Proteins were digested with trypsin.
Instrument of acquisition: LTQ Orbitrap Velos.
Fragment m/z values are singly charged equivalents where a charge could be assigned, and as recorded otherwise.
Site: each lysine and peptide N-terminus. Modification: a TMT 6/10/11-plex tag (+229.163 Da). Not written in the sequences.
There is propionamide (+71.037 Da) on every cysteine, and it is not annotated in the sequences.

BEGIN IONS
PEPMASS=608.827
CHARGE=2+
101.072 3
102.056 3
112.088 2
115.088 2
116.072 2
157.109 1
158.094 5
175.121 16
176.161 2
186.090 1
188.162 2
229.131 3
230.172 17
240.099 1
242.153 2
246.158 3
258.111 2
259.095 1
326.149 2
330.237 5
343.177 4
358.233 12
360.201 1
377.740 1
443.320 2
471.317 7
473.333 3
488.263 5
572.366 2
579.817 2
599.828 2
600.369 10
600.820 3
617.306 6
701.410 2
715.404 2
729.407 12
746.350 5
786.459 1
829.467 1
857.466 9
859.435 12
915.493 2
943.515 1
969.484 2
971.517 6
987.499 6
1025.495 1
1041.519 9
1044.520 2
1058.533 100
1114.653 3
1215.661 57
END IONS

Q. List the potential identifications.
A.
* QLEEQNAR [0.99]

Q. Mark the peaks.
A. 230.172 = tag ion, 175.121 = y1, 358.233 = b1, 729.407 = b4, 859.435 = y7, 857.466 = b5, 471.317 = b2, 617.306 = y5, 971.517 = b6, 158.094 = y1-NH3, 746.350 = y6, 488.263 = y4, 330.237 = a1, 343.177 = y3-NH3, 229.131 = y2-NH3, 101.072 = imm. Q, 102.056 = imm. E, 246.158 = y2, 112.088 = imm. R-NH3, 701.410 = a4, 599.828 = precursor-H2O++, 443.320 = a2, 572.366 = a3, 943.515 = a6, 829.467 = a5, 157.109 = y1-H2O, 360.201 = y3

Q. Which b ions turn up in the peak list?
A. b1, b2, b4, b5 and b6.